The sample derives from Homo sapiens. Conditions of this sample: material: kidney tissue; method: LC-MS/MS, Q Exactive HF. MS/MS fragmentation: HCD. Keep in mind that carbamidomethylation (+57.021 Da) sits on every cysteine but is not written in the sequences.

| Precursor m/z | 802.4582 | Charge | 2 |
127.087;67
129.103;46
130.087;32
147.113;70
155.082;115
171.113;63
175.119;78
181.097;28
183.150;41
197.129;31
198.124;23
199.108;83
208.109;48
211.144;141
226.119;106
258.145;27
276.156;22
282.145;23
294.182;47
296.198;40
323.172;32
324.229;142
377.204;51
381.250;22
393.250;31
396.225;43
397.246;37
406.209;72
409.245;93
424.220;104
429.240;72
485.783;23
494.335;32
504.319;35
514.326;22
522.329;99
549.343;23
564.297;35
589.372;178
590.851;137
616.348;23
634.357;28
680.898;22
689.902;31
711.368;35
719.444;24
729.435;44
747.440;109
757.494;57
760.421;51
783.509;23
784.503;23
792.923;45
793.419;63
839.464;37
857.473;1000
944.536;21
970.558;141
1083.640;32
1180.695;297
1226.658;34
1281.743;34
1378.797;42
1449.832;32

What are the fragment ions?
147.113 y1; 760.421 y8; 857.473 y9; 429.240 y9^2; 970.558 y10; 485.783 y10^2; 1083.640 y11; 1180.695 y12; 590.851 y12^2; 1281.743 y13; 1378.797 y14; 689.902 y14^2; 1449.832 y15; 155.082 b2; 226.119 b3; 323.172 b4; 424.220 b5; 634.357 b7; 747.440 b8; 129.103 y1-H2O; 130.087 y1-NH3; 839.464 y9-H2O; 680.898 y14-H2O^2; 208.109 b3-H2O; 406.209 b5-H2O; 616.348 b7-H2O; 729.435 b8-H2O; 127.087 a2; 198.124 a3; 396.225 a5; 719.444 a8; 171.113 internal-PT-CO; 181.097 internal-PT-H2O; 183.150 internal-PL-CO; 199.108 internal-PT; 211.144 internal-PL; 258.145 internal-ASV; 282.145 internal-PPS; 324.229 internal-PLL; 409.245 internal-PTPL; 522.329 internal-PTPLL

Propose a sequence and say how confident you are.
GPAPTPLLPPSATASVK, probability 99%